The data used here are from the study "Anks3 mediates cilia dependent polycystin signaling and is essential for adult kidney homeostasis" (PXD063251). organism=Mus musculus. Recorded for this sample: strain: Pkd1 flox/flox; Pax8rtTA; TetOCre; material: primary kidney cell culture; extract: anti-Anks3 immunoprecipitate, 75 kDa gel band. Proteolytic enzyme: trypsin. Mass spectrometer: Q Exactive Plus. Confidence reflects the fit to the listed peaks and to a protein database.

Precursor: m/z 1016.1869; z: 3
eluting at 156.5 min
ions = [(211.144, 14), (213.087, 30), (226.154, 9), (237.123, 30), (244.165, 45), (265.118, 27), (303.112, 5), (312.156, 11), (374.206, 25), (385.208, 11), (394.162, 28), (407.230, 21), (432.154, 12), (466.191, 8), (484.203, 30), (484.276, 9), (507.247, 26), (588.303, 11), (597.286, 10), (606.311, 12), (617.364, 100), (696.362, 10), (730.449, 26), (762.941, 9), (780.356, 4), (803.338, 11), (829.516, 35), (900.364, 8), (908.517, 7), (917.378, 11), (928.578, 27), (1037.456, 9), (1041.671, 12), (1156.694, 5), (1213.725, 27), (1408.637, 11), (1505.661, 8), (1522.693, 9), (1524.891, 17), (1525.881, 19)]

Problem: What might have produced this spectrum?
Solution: TYELVC(+71.04)QEGSNLNPDVGDLVVIPLYPK
Match confidence: 0.90

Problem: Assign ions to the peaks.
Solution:
internal-IP	211.144
internal-PD	213.087
y2-H2O	226.154
a2	237.123
y2	244.165
b2	265.118
internal-C(+71.04)Q	303.112
internal-PDV	312.156
internal-PLY	374.206
internal-VGDL	385.208
b3	394.162
y3	407.230
internal-C(+71.04)QE	432.154
internal-PDVGD	484.203
b4	507.247
b5-H2O	588.303
internal-PDVGDL	597.286
b5	606.311
y5	617.364
y6	730.449
y14 2+	762.941
b6	780.356
y7	829.516
y8	928.578
b8	1037.456
y9	1041.671
y10	1156.694
y11	1213.725
b12	1408.637
b13-NH3	1505.661
b13	1522.693
y14	1524.891
y14 13C	1525.881

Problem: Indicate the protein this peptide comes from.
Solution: Putative pre-mRNA-splicing factor ATP-dependent RNA helicase DHX32 (Dhx32, Q8BZS9), residues 288 to 314.

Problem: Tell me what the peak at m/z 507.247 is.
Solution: At m/z 507.247 the ion is b4, which denotes the first 4 residues (TYEL), charge 1+.

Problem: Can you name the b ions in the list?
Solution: b2, b3, b4, b5, b6, b8, b12 and b13.

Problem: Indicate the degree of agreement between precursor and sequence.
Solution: The theoretical m/z is 1016.1862, which gives an error of +0.6 ppm.